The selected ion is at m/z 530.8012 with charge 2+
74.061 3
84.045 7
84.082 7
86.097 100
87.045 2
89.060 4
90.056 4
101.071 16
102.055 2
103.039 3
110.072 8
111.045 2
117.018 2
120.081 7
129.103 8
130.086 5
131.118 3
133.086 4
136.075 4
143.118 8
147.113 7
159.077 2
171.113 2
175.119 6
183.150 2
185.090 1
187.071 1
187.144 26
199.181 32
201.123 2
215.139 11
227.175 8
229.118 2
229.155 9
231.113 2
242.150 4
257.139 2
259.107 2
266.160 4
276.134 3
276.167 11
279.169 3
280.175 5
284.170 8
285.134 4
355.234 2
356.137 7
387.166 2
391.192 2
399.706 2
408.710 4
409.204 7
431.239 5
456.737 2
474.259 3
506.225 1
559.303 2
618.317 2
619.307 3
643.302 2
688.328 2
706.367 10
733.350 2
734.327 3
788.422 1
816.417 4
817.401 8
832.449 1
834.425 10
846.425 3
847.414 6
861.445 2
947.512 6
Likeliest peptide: ILQFQFHK, firm, 99%
PTMs: none
Molecular formula: C52H77N13O11
Intensity explained: 61%
Bond coverage: 7 of 7
Protein match: Peptidyl-dipeptidase A (MXAN_3581, Q1D6F2)
Location: 538-545
Organism: Myxococcus xanthus
Measured neutral mass: 1059.588 Da
Annotated peaks: {"86.10": "immonium L/I", "199.18": "a2", "101.07": "immonium Q", "706.37": "y5", "834.43": "y6", "817.40": "y6-NH3", "227.18": "b2", "110.07": "immonium H", "129.10": "y1-H2O", "284.17": "y2", "147.11": "y1", "84.05": "immonium Q-NH3", "409.20": "y6-NH3²⁺", "120.08": "immonium F", "84.08": "immonium K-NH3", "947.51": "y7", "431.24": "y3", "130.09": "y1-NH3", "266.16": "y2-H2O", "285.13": "int. FH", "242.15": "int. LQ", "474.26": "y7²⁺", "276.13": "int. QF", "559.30": "y4", "355.23": "b3", "257.14": "int. FH-CO"}

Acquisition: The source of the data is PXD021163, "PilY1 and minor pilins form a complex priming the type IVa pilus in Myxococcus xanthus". Sample species: Myxococcus xanthus DK 1622. Sample details: strain: DK1622 derivative. Digestion: trypsin. Spectra from Q Exactive.